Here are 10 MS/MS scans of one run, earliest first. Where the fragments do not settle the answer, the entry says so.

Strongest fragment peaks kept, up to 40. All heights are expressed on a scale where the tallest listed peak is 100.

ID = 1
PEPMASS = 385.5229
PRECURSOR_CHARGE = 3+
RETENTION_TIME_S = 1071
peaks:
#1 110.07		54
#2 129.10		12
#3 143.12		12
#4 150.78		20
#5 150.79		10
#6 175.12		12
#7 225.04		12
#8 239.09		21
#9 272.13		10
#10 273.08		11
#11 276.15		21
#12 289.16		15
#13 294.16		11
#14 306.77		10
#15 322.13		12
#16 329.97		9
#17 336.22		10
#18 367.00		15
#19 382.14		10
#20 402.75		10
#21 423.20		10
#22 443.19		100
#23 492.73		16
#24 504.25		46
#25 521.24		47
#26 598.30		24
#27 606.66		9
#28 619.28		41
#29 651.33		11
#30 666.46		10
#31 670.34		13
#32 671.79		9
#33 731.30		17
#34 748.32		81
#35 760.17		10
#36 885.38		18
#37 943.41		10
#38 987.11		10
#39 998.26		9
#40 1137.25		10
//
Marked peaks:
175.12	y1
289.16	y2
504.25	y4
619.28	y5
748.32	y6
885.38	y7
443.19	y7(2+)
492.73	y8(2+)
521.24	y9(2+)
272.13	y2-NH3
731.30	y6-NH3
143.12	a2
294.16	int. GVH
382.14	int. HED
423.20	int. GVHE
110.07	imm H
Possible identities:
1) LGVHEDSQNR: 0.99
Matched intensity: 63% | Protein match: Histidine kinase/HSP90-like ATPase domain-containing protein (CHLRE_09g386750v5, A8J1U1) | Location: 420-429 | Species: Chlamydomonas reinhardtii | Measured neutral mass: 1153.547 Da

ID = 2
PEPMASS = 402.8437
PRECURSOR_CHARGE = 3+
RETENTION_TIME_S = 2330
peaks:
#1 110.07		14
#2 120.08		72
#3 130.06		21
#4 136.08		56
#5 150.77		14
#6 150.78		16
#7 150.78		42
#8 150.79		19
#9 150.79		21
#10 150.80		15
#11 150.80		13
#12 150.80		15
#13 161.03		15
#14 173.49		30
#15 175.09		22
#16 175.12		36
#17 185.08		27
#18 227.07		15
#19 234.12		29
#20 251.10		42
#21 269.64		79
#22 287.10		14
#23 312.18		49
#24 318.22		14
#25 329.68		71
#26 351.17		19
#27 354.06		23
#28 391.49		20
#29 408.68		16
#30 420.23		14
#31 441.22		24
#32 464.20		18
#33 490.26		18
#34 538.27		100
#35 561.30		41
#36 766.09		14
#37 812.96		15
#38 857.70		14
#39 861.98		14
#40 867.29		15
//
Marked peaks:
175.12	y1
312.18	y2
441.22	y3
538.27	y4
269.64	y4(2+)
351.17	y5(2+)
408.68	y6(2+)
464.20	y7-H2O(2+)
234.12	a2
110.07	imm H
120.08	imm F
136.08	imm Y
Possible identities:
1) NFEDYPEHR: 0.99
Matched intensity: 45% | Protein match: Uncharacterized protein (CHLRE_03g146487v5, A8J2W2) | Location: 834-842 | Species: Chlamydomonas reinhardtii | Measured neutral mass: 1205.509 Da

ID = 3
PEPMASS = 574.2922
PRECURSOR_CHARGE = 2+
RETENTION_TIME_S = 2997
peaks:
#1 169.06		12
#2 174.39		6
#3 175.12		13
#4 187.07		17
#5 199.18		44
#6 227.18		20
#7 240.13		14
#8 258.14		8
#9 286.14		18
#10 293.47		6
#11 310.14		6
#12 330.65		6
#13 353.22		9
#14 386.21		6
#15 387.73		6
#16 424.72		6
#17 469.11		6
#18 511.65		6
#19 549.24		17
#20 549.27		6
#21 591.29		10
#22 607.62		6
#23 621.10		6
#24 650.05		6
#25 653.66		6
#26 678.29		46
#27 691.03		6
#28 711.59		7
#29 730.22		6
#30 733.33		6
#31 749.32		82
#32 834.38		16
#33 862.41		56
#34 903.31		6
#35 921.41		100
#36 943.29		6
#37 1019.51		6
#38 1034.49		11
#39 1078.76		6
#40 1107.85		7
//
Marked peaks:
175.12	y1
591.29	y5
834.38	y8
921.41	y9
1034.49	y10
227.18	b2
353.22	b4-H2O
199.18	a2
240.13	int. LSG-H2O
258.14	int. LSG
Possible identities:
1) ILSGGEEGMVR: 0.99
Matched intensity: 39% | Measured neutral mass: 1146.570 Da

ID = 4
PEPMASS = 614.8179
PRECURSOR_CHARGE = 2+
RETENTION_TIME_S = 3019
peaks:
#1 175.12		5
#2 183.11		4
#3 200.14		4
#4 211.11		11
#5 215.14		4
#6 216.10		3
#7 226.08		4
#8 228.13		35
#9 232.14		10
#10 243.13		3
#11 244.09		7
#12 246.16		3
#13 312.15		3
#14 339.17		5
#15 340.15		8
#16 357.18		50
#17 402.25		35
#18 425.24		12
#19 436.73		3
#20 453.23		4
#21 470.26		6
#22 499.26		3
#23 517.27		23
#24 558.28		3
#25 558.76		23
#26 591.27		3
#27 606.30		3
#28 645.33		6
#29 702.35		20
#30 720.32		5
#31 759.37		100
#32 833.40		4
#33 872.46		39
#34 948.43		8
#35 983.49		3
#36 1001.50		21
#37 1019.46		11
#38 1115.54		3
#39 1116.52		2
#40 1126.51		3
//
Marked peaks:
175.12	y1
246.16	y2
872.46	y10
436.73	y10(2+)
244.09	b3
357.18	b4
226.08	b3-H2O
339.17	b4-H2O
216.10	a3
606.30	prec-NH3(2+)
228.13	int. GLG
Possible identities:
1) GEGLGDAAAVAAAR: 0.55
2) AGEVGEGAAAGLAR: 0.10
Different peptides fit this precursor.
Measured neutral mass: 1227.621 Da

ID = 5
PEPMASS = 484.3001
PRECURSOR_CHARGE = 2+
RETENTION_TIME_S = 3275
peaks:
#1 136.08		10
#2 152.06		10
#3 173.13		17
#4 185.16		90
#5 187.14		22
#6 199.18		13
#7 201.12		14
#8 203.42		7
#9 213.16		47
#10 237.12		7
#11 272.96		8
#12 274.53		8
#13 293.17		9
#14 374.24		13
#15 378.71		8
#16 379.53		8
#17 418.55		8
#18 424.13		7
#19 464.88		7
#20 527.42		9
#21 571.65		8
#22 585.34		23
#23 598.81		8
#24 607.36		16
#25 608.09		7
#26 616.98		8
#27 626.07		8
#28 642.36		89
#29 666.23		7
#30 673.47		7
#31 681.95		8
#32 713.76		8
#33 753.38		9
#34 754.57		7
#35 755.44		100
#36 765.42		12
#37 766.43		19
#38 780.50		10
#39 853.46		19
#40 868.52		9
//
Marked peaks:
374.24	y4
585.34	y6
293.17	y6(2+)
642.36	y7
755.44	y8
868.52	y9
213.16	b2
201.12	y2-NH3
185.16	a2
Possible identities:
1) VLLGPNGVAK: 0.99
Matched intensity: 56% | Protein match: malate dehydrogenase (MDH2, P93106) | Location: 305-314 | Species: Chlamydomonas reinhardtii | Measured neutral mass: 966.586 Da

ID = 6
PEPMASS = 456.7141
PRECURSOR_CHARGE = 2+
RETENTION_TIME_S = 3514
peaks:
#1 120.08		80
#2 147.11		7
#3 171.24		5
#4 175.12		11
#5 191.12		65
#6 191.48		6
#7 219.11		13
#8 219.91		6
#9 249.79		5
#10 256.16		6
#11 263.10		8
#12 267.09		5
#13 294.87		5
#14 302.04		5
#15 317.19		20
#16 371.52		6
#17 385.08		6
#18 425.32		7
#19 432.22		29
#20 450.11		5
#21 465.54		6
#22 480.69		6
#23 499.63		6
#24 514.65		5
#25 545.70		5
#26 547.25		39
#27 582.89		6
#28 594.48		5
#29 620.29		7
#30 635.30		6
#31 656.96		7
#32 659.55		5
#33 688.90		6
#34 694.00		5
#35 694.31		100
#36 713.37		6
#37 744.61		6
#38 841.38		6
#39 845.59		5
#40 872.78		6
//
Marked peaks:
175.12	y1
317.19	y3
432.22	y4
547.25	y5
694.31	y6
841.38	y7
219.11	b2
191.12	a2
263.10	int. FD
120.08	imm F
Possible identities:
1) AFFDDAAR: 0.99
Matched intensity: 68% | Protein match: Uncharacterized protein (CHLRE_02g142126v5, A8JDK1) | Location: 156-163 | Species: Chlamydomonas reinhardtii | Measured neutral mass: 911.414 Da

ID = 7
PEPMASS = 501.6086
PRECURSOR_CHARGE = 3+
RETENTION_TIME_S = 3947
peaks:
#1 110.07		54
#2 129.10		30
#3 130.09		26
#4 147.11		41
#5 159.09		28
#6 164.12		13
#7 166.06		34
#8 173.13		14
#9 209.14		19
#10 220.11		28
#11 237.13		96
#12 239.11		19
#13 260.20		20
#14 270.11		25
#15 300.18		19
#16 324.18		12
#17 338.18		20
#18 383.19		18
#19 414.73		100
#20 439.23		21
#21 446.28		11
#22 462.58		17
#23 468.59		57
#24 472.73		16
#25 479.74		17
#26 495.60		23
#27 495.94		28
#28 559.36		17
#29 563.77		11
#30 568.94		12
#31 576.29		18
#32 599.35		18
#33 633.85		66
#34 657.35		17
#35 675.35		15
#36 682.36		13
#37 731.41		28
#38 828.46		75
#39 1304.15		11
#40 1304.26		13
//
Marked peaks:
147.11	y1
260.20	y2
446.28	y3
559.36	y4
731.41	y6
828.46	y7
414.73	y7(2+)
633.85	y11(2+)
468.59	y12(3+)
237.13	b2
338.18	b3
675.35	b6
472.73	b9(2+)
129.10	y1-H2O
130.09	y1-NH3
657.35	b6-H2O
209.14	a2
495.60	prec-H2O(3+)
239.11	int. HT
270.11	int. PGD
383.19	int. PGDL
439.23	int. HTVT
682.36	int. PGDLWL
110.07	imm H
159.09	imm W
495.94	prec-H2O(3+)+i
Possible identities:
1) VHTVTHPGDLWLK: 0.99
Matched intensity: 79% | Measured neutral mass: 1501.804 Da

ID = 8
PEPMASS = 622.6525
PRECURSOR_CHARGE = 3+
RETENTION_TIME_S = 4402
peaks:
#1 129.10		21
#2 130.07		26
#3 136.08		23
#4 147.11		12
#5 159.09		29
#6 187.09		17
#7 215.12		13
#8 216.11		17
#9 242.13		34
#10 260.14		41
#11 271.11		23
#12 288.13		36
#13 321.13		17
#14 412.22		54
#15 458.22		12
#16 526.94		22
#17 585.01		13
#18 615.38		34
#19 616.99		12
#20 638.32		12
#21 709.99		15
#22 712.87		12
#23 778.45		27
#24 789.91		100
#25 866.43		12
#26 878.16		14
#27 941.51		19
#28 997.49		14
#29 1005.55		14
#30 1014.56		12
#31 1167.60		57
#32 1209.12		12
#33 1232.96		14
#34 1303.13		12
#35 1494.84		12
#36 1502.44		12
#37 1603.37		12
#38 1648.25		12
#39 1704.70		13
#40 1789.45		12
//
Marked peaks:
147.11	y1
615.38	y6
778.45	y7
941.51	y8
1167.60	y10
712.87	y12(2+)
789.91	y14(2+)
526.94	y14(3+)
288.13	b2
129.10	y1-H2O
260.14	a2
412.22	int. PGKE
638.32	int. PGKEPE
136.08	imm Y
159.09	imm W
Possible identities:
1) WTPGKEPEYYGAQIVK: 0.90
Matched intensity: 57% | Protein match: Thioredoxin domain-containing protein (CHLRE_17g715500v5, A8JDA2) | Location: 216-231 | Species: Chlamydomonas reinhardtii | Measured neutral mass: 1864.936 Da

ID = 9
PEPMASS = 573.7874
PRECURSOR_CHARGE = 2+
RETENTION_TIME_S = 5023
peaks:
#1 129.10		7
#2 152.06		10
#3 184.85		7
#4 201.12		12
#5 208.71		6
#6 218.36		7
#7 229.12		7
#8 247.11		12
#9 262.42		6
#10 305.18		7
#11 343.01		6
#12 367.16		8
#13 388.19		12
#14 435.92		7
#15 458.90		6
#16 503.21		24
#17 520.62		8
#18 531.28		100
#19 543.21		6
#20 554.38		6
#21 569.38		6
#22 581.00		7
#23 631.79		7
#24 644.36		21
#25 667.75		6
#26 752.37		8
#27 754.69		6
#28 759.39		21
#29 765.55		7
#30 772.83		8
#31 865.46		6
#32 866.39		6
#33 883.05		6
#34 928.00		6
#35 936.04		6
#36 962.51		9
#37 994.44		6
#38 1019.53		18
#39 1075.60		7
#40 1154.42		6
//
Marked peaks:
305.18	y3
531.28	y5
644.36	y6
759.39	y7
388.19	b3
503.21	b4
129.10	y1-H2O
201.12	y2-NH3
247.11	a2
229.12	int. LD
Possible identities:
1) [Gln->pyro-Glu]-QYLDIPESAK: 0.90
Matched intensity: 51% | Protein match: eIF-4F 25 kDa subunit (CHLRE_03g199900v5, A8IXR5) | Location: 172-181 | Species: Chlamydomonas reinhardtii | Measured neutral mass: 1145.560 Da

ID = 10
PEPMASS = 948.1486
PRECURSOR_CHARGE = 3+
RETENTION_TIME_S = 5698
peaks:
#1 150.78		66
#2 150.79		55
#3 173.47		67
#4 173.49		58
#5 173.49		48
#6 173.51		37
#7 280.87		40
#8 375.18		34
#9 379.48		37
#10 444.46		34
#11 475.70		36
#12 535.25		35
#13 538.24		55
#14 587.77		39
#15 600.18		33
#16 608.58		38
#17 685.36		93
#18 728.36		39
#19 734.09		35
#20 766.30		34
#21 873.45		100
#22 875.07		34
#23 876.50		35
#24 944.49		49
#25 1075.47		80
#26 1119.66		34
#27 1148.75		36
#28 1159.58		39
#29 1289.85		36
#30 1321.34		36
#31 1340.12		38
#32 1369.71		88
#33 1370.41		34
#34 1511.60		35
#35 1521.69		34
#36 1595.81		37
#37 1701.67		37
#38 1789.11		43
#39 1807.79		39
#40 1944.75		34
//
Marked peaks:
535.25	y5
873.45	y9
944.49	y10
1159.58	y12
1369.71	y14
685.36	y14(2+)
1075.47	b10
538.24	b10(2+)
587.77	b11(2+)
728.36	b14-H2O(2+)
Possible identities:
1) EAYGEKDPNAVISVPISQAPAGLEAGMK: 0.90
Matched intensity: 34% | Protein match: peptidylprolyl isomerase (CHLRE_01g012150v5, A0A2K3E5I4) | Location: 96-123 | Species: Chlamydomonas reinhardtii | Measured neutral mass: 2841.424 Da

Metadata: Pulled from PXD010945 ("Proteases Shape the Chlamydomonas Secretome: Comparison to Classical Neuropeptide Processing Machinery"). Origin (species): Chlamydomonas reinhardtii. Sample details: material: soluble secretome of mating gametes; extract: SDS-PAGE gel slice, tryptic digest. Proteins were cut into peptides with trypsin. For these measurements the instrument was Orbitrap Fusion.